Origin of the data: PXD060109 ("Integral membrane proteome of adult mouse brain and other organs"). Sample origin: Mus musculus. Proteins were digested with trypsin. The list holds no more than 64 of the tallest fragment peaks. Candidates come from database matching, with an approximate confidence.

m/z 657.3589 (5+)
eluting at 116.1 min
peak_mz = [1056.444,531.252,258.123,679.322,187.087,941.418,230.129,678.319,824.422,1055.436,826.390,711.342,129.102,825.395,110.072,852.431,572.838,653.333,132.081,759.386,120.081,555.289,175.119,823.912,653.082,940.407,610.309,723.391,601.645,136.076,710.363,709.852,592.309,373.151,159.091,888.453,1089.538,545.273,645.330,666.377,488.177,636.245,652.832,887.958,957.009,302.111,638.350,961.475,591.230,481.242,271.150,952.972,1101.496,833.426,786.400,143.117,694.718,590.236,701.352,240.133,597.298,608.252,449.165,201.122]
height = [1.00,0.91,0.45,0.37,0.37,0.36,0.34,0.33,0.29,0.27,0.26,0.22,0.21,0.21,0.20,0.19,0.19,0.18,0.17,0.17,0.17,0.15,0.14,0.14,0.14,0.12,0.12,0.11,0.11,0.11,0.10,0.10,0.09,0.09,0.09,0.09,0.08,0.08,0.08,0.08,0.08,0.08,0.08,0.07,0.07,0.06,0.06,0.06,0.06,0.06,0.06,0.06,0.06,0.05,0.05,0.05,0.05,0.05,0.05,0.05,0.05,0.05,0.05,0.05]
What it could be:
* IPVIENPQYFGITNSQLKPDTFVQHIKR 60%
Measured neutral mass: 3281.758 Da
Assigned peaks:
* 175.119 = y1
* 694.718 = y18+++
* 666.377 = b6
* 110.072 = imm. H
* 120.081 = imm. F
* 136.076 = imm. Y
Probably co-isolated: NRPGNALEKEVESIGAHLNAYSTR, 4+, precursor 657.34. Ions: b2 271.150, y5 597.298, b6 610.309, y6 711.342, b7 723.391, y7 824.422, b8 852.431, y10 1089.538